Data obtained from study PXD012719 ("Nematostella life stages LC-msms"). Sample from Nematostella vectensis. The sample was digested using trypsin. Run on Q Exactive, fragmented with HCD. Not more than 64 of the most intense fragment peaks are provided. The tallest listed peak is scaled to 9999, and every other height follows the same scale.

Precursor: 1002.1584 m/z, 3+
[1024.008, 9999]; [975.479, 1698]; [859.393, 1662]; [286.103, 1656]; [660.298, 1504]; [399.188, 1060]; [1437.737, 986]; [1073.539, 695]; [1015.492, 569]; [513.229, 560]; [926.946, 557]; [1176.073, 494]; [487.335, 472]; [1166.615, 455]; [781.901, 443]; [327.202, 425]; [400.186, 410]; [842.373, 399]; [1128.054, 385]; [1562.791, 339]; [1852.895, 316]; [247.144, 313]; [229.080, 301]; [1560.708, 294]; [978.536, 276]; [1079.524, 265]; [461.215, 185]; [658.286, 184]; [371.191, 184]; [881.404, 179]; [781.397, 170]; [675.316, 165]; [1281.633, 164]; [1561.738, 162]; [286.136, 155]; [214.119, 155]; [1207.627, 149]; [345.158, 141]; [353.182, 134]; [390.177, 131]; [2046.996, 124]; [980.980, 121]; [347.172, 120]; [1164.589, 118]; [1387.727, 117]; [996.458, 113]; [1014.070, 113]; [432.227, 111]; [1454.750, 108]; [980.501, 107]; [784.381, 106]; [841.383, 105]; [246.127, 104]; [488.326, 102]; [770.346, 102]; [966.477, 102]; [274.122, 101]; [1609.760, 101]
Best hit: (ac)-ADGLNFQAVPPPSNTATDTSSAFADALKR
How sure: 90%
Next best: none close
Error: -1.3 ppm | Explained intensity: 76% | Backbone bonds with an ion: 13 of 28 | Protein: K Homology domain-containing protein (NEMVEDRAFT_v1g244532, A7SDL7) | Position in protein: 2-30 | Order taken from the database: A1-D2, Q7-A8, P12-T17, T19-S20, S21-D25, A26-R29
Peaks accounted for: b2 at 229.080, b3 at 286.103, int. FQA at 347.172, a4 at 371.191, int. NFQ at 390.177, b4 at 399.188, int. NFQA at 461.215, y4 at 487.335, b5 at 513.229, b6 at 660.298, b7-H2O at 770.346, b8-H2O at 841.383, b8-NH3 at 842.373, b8 at 859.393, y18^2 at 926.946, y19-H2O^2 at 966.477, y19^2 at 975.479, y9 at 978.536, y20-NH3^2 at 1015.492, y20^2 at 1024.008, y21^2 at 1073.539, y11 at 1166.615, y12 at 1281.633, y18 at 1852.895, y20 at 2046.996